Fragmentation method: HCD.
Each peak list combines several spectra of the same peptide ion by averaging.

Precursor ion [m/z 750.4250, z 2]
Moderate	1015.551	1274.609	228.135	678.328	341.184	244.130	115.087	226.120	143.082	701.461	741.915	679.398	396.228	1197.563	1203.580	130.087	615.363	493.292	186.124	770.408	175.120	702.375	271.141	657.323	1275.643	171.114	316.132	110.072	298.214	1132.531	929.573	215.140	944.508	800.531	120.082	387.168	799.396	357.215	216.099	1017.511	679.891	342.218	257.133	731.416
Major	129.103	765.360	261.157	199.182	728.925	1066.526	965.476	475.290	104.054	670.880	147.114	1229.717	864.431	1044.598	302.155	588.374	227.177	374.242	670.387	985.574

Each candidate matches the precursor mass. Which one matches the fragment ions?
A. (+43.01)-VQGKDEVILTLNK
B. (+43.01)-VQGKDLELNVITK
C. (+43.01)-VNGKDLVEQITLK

Answer: A
Matched b and y ions by option: 15 for A, 8 for B and 5 for C.

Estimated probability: 99%
Interpreted peaks: 147.114 -> y1; 261.157 -> y2; 374.242 -> y3; 475.290 -> y4; 588.374 -> y5; 701.461 -> y6; 800.531 -> y7; 929.573 -> y8; 1044.598 -> y9; 1229.717 -> y11; 615.363 -> y11(2+); 679.398 -> y12(2+); 143.082 -> b1; 271.141 -> b2; 799.396 -> b7; 129.103 -> y1-18; 130.087 -> y1-17; 244.130 -> y2-17; 357.215 -> y3-17; 670.387 -> y12-18(2+); 670.880 -> y12-17(2+); 115.087 -> a1; 741.915 -> parent-17(2+); 679.891 -> y12(2+) iso1